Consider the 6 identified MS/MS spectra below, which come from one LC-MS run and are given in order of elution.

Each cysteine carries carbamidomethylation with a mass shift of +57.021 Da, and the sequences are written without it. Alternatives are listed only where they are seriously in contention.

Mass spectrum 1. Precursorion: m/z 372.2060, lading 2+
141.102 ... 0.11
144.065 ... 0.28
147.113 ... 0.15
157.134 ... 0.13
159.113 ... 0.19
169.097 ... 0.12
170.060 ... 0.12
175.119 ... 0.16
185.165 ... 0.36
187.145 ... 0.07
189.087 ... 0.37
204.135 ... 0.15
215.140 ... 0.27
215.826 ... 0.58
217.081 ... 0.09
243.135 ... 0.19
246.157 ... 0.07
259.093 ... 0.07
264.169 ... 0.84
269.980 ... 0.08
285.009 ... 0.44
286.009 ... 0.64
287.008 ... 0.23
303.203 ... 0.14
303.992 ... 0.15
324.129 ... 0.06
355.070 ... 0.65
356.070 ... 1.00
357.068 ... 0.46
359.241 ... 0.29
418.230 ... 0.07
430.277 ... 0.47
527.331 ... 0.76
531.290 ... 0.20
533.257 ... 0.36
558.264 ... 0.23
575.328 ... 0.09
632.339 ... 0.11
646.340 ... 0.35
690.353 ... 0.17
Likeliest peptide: DTPALAR
Probability: 99%
Elemental formula: C31H54N10O11 | Explained intensity: 27% | Cleavages seen: 5 of 6 | Source protein: E3 ubiquitin-protein ligase HUWE1 (HUWE1, A0AAA9SGA6) | Species: Bos taurus
Fragment ions:
141.102 ... 0.11 <n/a>
144.065 ... 0.28 <n/a>
147.113 ... 0.15 <n/a>
157.134 ... 0.13 <n/a>
159.113 ... 0.19 <n/a>
169.097 ... 0.12 <n/a>
170.060 ... 0.12 <n/a>
175.119 ... 0.16 <y(1)>
185.165 ... 0.36 <n/a>
187.145 ... 0.07 <n/a>
189.087 ... 0.37 <a(2)>
204.135 ... 0.15 <n/a>
215.140 ... 0.27 <n/a>
215.826 ... 0.58 <n/a>
217.081 ... 0.09 <b(2)>
243.135 ... 0.19 <n/a>
246.157 ... 0.07 <y(2)>
259.093 ... 0.07 <n/a>
264.169 ... 0.84 <y(5)^2>
269.980 ... 0.08 <n/a>
285.009 ... 0.44 <n/a>
286.009 ... 0.64 <n/a>
287.008 ... 0.23 <n/a>
303.203 ... 0.14 <n/a>
303.992 ... 0.15 <n/a>
324.129 ... 0.06 <n/a>
355.070 ... 0.65 <n/a>
356.070 ... 1.00 <n/a>
357.068 ... 0.46 <n/a>
359.241 ... 0.29 <y(3)>
418.230 ... 0.07 <n/a>
430.277 ... 0.47 <y(4)>
527.331 ... 0.76 <y(5)>
531.290 ... 0.20 <n/a>
533.257 ... 0.36 <n/a>
558.264 ... 0.23 <n/a>
575.328 ... 0.09 <n/a>
632.339 ... 0.11 <n/a>
646.340 ... 0.35 <n/a>
690.353 ... 0.17 <n/a>

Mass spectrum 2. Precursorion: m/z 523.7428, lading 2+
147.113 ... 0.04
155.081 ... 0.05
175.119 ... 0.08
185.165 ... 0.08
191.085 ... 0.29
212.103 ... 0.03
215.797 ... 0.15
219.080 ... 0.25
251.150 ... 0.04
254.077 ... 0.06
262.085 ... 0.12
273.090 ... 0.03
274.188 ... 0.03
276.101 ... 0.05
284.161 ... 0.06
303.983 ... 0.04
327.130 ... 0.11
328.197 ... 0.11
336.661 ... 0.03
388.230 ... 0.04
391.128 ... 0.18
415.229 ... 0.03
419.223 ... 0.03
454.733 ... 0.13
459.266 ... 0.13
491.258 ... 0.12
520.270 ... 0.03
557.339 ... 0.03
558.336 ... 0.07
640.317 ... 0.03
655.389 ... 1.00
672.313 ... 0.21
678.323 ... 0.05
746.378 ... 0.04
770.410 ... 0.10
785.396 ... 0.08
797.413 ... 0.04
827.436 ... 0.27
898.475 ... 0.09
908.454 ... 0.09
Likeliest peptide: TCLPCGPGGK
Probability: 90%
Elemental formula: C42H71N13O14S2 | Explained intensity: 12% | Cleavages seen: 4 of 9 | Source protein: Oxytocin-neurophysin 1 (OXT, P01175) | Species: Bos taurus
Fragment ions:
147.113 ... 0.04 <y(1)>
155.081 ... 0.05 <n/a>
175.119 ... 0.08 <n/a>
185.165 ... 0.08 <n/a>
191.085 ... 0.29 <n/a>
212.103 ... 0.03 <n/a>
215.797 ... 0.15 <n/a>
219.080 ... 0.25 <n/a>
251.150 ... 0.04 <n/a>
254.077 ... 0.06 <n/a>
262.085 ... 0.12 <b(2)>
273.090 ... 0.03 <n/a>
274.188 ... 0.03 <n/a>
276.101 ... 0.05 <n/a>
284.161 ... 0.06 <n/a>
303.983 ... 0.04 <n/a>
327.130 ... 0.11 <n/a>
328.197 ... 0.11 <n/a>
336.661 ... 0.03 <y(7)^2>
388.230 ... 0.04 <n/a>
391.128 ... 0.18 <n/a>
415.229 ... 0.03 <y(5)>
419.223 ... 0.03 <n/a>
454.733 ... 0.13 <n/a>
459.266 ... 0.13 <n/a>
491.258 ... 0.12 <n/a>
520.270 ... 0.03 <n/a>
557.339 ... 0.03 <n/a>
558.336 ... 0.07 <n/a>
640.317 ... 0.03 <n/a>
655.389 ... 1.00 <n/a>
672.313 ... 0.21 <y(7)>
678.323 ... 0.05 <n/a>
746.378 ... 0.04 <n/a>
770.410 ... 0.10 <n/a>
785.396 ... 0.08 <y(8)>
797.413 ... 0.04 <n/a>
827.436 ... 0.27 <n/a>
898.475 ... 0.09 <n/a>
908.454 ... 0.09 <n/a>
Likely interfering peptide: M(ox)AGDPVANVR [z=2] - 175.119 -> y(1), 219.080 -> b(2), 274.188 -> y(2), 276.101 -> b(3), 388.230 -> y(3), 391.128 -> b(4), 459.266 -> y(4), 558.336 -> y(5), 655.389 -> y(6), 770.410 -> y(7), 827.436 -> y(8), 898.475 -> y(9)

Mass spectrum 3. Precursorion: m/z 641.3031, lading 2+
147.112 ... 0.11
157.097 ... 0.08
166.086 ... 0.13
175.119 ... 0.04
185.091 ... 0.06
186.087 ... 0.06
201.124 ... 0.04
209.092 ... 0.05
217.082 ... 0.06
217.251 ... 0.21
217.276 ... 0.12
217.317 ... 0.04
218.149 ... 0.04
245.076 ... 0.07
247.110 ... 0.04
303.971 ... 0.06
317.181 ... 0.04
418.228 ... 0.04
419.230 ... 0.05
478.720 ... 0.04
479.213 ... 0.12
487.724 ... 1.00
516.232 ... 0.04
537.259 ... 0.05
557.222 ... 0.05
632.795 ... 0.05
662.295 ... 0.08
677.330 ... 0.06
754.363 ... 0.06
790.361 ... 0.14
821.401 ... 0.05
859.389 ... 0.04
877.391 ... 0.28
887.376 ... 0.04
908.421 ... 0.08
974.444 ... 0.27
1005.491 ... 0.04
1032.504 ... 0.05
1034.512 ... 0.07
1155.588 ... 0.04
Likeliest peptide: (pyro)-QPVPSQEDEAAK
Probability: 99%
Elemental formula: C54H84N14O22 | Explained intensity: 68% | Cleavages seen: 8 of 11 | Source protein: Gamma-synuclein (SNCG, Q9NZ50) | Species: Bos taurus
Fragment ions:
147.112 ... 0.11 <y(1)>
157.097 ... 0.08 <internal-PS-CO>
166.086 ... 0.13 <n/a>
175.119 ... 0.04 <n/a>
185.091 ... 0.06 <internal-PS>
186.087 ... 0.06 <n/a>
201.124 ... 0.04 <y(2)-NH3>
209.092 ... 0.05 <b(2)>
217.082 ... 0.06 <internal-ED-CO>
217.251 ... 0.21 <n/a>
217.276 ... 0.12 <n/a>
217.317 ... 0.04 <n/a>
218.149 ... 0.04 <y(2)>
245.076 ... 0.07 <internal-ED>
247.110 ... 0.04 <n/a>
303.971 ... 0.06 <n/a>
317.181 ... 0.04 <n/a>
418.228 ... 0.04 <y(4)>
419.230 ... 0.05 <n/a>
478.720 ... 0.04 <y(9)-H2O^2>
479.213 ... 0.12 <y(9)-NH3^2>
487.724 ... 1.00 <y(9)^2>
516.232 ... 0.04 <y(5)-NH3>
537.259 ... 0.05 <y(10)^2>
557.222 ... 0.05 <internal-PSQED>
632.795 ... 0.05 <precursor-NH3^2>
662.295 ... 0.08 <y(6)>
677.330 ... 0.06 <n/a>
754.363 ... 0.06 <n/a>
790.361 ... 0.14 <y(7)>
821.401 ... 0.05 <n/a>
859.389 ... 0.04 <y(8)-H2O>
877.391 ... 0.28 <y(8)>
887.376 ... 0.04 <n/a>
908.421 ... 0.08 <n/a>
974.444 ... 0.27 <y(9)>
1005.491 ... 0.04 <n/a>
1032.504 ... 0.05 <n/a>
1034.512 ... 0.07 <n/a>
1155.588 ... 0.04 <n/a>

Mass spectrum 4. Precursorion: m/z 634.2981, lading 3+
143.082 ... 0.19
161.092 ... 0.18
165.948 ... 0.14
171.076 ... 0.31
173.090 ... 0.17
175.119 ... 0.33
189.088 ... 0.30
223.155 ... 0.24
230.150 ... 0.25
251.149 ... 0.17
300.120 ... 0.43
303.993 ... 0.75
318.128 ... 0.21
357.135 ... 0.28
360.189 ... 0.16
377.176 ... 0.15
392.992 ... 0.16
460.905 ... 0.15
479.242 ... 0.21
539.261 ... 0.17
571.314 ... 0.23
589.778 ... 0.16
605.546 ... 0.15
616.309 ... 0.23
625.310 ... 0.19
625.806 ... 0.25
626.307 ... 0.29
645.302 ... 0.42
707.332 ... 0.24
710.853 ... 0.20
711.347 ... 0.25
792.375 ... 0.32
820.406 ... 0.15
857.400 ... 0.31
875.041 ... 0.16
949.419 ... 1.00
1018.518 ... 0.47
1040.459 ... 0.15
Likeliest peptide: STEYIETKPSDSSVSDR
Probability: 99%
Elemental formula: C78H125N21O34 | Explained intensity: 44% | Cleavages seen: 8 of 16 | Source protein: Oxidation resistance protein 1 (NCOA7, F1MP72) | Species: Bos taurus
Fragment ions:
143.082 ... 0.19 <n/a>
161.092 ... 0.18 <a(2)>
165.948 ... 0.14 <n/a>
171.076 ... 0.31 <b(2)-H2O>
173.090 ... 0.17 <n/a>
175.119 ... 0.33 <y(1)>
189.088 ... 0.30 <b(2)>
223.155 ... 0.24 <n/a>
230.150 ... 0.25 <internal-TK>
251.149 ... 0.17 <n/a>
300.120 ... 0.43 <b(3)-H2O>
303.993 ... 0.75 <n/a>
318.128 ... 0.21 <b(3)>
357.135 ... 0.28 <n/a>
360.189 ... 0.16 <n/a>
377.176 ... 0.15 <y(3)>
392.992 ... 0.16 <n/a>
460.905 ... 0.15 <n/a>
479.242 ... 0.21 <n/a>
539.261 ... 0.17 <y(10)^2>
571.314 ... 0.23 <n/a>
589.778 ... 0.16 <y(11)^2>
605.546 ... 0.15 <n/a>
616.309 ... 0.23 <n/a>
625.310 ... 0.19 <n/a>
625.806 ... 0.25 <n/a>
626.307 ... 0.29 <n/a>
645.302 ... 0.42 <y(12)-H2O^2>
707.332 ... 0.24 <n/a>
710.853 ... 0.20 <y(13)^2>
711.347 ... 0.25 <n/a>
792.375 ... 0.32 <y(14)^2>
820.406 ... 0.15 <n/a>
857.400 ... 0.31 <n/a>
875.041 ... 0.16 <n/a>
949.419 ... 1.00 <y(9)>
1018.518 ... 0.47 <n/a>
1040.459 ... 0.15 <n/a>

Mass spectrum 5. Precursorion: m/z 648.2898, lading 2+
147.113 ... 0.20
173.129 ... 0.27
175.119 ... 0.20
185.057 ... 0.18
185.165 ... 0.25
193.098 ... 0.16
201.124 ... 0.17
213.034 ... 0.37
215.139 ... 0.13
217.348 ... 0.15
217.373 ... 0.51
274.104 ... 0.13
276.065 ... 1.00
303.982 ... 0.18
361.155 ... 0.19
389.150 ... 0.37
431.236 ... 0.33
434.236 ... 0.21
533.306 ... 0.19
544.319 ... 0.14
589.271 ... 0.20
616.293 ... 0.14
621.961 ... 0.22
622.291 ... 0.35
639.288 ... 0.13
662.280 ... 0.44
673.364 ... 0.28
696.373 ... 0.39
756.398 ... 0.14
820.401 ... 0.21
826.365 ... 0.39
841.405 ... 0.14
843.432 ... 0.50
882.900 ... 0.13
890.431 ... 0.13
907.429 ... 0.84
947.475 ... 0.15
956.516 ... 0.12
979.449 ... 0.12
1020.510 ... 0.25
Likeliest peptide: CDISM(ox)EIQQR
Probability: 99%
Elemental formula: C50H86N16O20S2 | Explained intensity: 46% | Cleavages seen: 7 of 9
Fragment ions:
147.113 ... 0.20 <n/a>
173.129 ... 0.27 <n/a>
175.119 ... 0.20 <y(1)>
185.057 ... 0.18 <n/a>
185.165 ... 0.25 <n/a>
193.098 ... 0.16 <n/a>
201.124 ... 0.17 <n/a>
213.034 ... 0.37 <n/a>
215.139 ... 0.13 <n/a>
217.348 ... 0.15 <n/a>
217.373 ... 0.51 <n/a>
274.104 ... 0.13 <n/a>
276.065 ... 1.00 <b(2)>
303.982 ... 0.18 <n/a>
361.155 ... 0.19 <a(3)>
389.150 ... 0.37 <b(3)>
431.236 ... 0.33 <y(3)>
434.236 ... 0.21 <n/a>
533.306 ... 0.19 <n/a>
544.319 ... 0.14 <y(4)>
589.271 ... 0.20 <n/a>
616.293 ... 0.14 <precursor-CH4SO^2>
621.961 ... 0.22 <n/a>
622.291 ... 0.35 <n/a>
639.288 ... 0.13 <precursor-H2O^2>
662.280 ... 0.44 <n/a>
673.364 ... 0.28 <y(5)>
696.373 ... 0.39 <n/a>
756.398 ... 0.14 <y(6)-CH4SO>
820.401 ... 0.21 <y(6)>
826.365 ... 0.39 <n/a>
841.405 ... 0.14 <n/a>
843.432 ... 0.50 <y(7)-CH4SO>
882.900 ... 0.13 <n/a>
890.431 ... 0.13 <n/a>
907.429 ... 0.84 <y(7)>
947.475 ... 0.15 <n/a>
956.516 ... 0.12 <y(8)-CH4SO>
979.449 ... 0.12 <n/a>
1020.510 ... 0.25 <y(8)>

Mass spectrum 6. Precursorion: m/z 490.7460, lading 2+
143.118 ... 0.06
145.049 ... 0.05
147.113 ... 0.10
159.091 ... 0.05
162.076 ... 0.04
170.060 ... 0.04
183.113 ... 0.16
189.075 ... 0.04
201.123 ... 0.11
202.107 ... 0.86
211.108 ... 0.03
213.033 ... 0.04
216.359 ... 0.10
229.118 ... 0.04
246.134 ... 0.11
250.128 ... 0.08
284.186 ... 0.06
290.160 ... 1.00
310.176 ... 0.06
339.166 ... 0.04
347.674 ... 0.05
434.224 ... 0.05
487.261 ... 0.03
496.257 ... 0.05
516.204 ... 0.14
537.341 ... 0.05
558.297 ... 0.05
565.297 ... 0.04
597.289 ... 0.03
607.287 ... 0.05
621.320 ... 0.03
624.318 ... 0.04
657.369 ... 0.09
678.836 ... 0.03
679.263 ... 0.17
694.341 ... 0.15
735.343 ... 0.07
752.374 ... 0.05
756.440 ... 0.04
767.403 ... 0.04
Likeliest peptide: EVQQWYK
Probability: 99%
Elemental formula: C46H65N11O13 | Explained intensity: 16% | Cleavages seen: 5 of 6 | Source protein: Neuronal calcium sensor 1 (NCS1, Q2V8Y7) | Species: Bos taurus
Fragment ions:
143.118 ... 0.06 <n/a>
145.049 ... 0.05 <n/a>
147.113 ... 0.10 <y(1)>
159.091 ... 0.05 <Imm-W>
162.076 ... 0.04 <n/a>
170.060 ... 0.04 <n/a>
183.113 ... 0.16 <n/a>
189.075 ... 0.04 <n/a>
201.123 ... 0.11 <a(2)>
202.107 ... 0.86 <n/a>
211.108 ... 0.03 <b(2)-H2O>
213.033 ... 0.04 <n/a>
216.359 ... 0.10 <n/a>
229.118 ... 0.04 <b(2)>
246.134 ... 0.11 <n/a>
250.128 ... 0.08 <n/a>
284.186 ... 0.06 <n/a>
290.160 ... 1.00 <n/a>
310.176 ... 0.06 <y(2)>
339.166 ... 0.04 <b(3)-H2O>
347.674 ... 0.05 <n/a>
434.224 ... 0.05 <n/a>
487.261 ... 0.03 <n/a>
496.257 ... 0.05 <y(3)>
516.204 ... 0.14 <n/a>
537.341 ... 0.05 <n/a>
558.297 ... 0.05 <n/a>
565.297 ... 0.04 <n/a>
597.289 ... 0.03 <n/a>
607.287 ... 0.05 <y(4)-NH3>
621.320 ... 0.03 <n/a>
624.318 ... 0.04 <y(4)>
657.369 ... 0.09 <n/a>
678.836 ... 0.03 <n/a>
679.263 ... 0.17 <n/a>
694.341 ... 0.15 <n/a>
735.343 ... 0.07 <y(5)-NH3>
752.374 ... 0.05 <y(5)>
756.440 ... 0.04 <n/a>
767.403 ... 0.04 <n/a>
Likely interfering peptide: LDYGQHVVAGTPGR [z=3] - 487.261 -> y(5), 558.297 -> y(6), 657.369 -> y(7), 756.440 -> y(8)

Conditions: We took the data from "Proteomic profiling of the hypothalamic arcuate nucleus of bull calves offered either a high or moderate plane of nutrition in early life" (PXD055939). The biological source of the sample is Bos taurus. Sample details: material: hypothalamic arcuate nucleus. The digest was prepared with trypsin. MS instrument: Q Exactive HF | fragmentation: HCD.